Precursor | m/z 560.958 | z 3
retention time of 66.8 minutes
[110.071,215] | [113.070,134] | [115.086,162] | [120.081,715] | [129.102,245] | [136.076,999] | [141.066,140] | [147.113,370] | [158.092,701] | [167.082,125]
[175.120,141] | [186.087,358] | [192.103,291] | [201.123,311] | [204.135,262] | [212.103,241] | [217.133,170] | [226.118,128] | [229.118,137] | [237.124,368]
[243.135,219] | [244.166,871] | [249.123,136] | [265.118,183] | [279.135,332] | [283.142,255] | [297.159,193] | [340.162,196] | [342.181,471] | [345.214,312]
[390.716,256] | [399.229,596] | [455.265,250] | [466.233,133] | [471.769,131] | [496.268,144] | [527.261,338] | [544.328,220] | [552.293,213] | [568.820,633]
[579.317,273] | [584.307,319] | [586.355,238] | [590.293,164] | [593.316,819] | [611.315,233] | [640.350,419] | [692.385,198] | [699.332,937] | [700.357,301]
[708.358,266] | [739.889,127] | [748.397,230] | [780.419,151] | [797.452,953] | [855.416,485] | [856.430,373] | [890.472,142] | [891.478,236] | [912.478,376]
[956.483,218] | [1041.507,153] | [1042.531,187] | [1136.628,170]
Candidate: NAPPFLEDPNQLTPK
Confidence: 99%
Modified residues: none
Elemental formula: C76H117N19O24
Monoisotopic mass: 1679.8519 Da
Explained intensity: 47%
Cleavages seen: 10 of 14
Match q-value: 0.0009
Protein's organism: Rattus norvegicus
Measured neutral mass: 1679.852 Da
Order taken from the database: N1-A2, P4-F5, P9-N10, Q11-L12
Matched peaks:
120.081 → immonium F
129.102 → y1-H2O
147.113 → y1
158.092 → a2
186.087 → b2
244.166 → y2
283.142 → b3
340.162 → int PNQ
342.181 → int PPF
345.214 → y3
390.716 → y7-NH3^2+
399.229 → y7^2+
455.265 → int PPFL
527.261 → b5
584.307 → int PPFLE
586.355 → y5
640.350 → b6
699.332 → int PPFLED
748.397 → y13^2+
780.419 → y7-NH3
797.452 → y7
912.478 → y8

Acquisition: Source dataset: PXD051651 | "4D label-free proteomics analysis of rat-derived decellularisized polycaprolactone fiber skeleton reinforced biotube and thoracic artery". Derived from Rattus norvegicus. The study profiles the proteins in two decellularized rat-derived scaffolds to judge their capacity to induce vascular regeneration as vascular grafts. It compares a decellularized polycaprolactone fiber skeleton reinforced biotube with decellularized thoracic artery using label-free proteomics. Conditions of this sample: material: decellularized polycaprolactone fiber reinforced biotube. Digest: trypsin. Fragmentation: HCD; instrument: Orbitrap Fusion.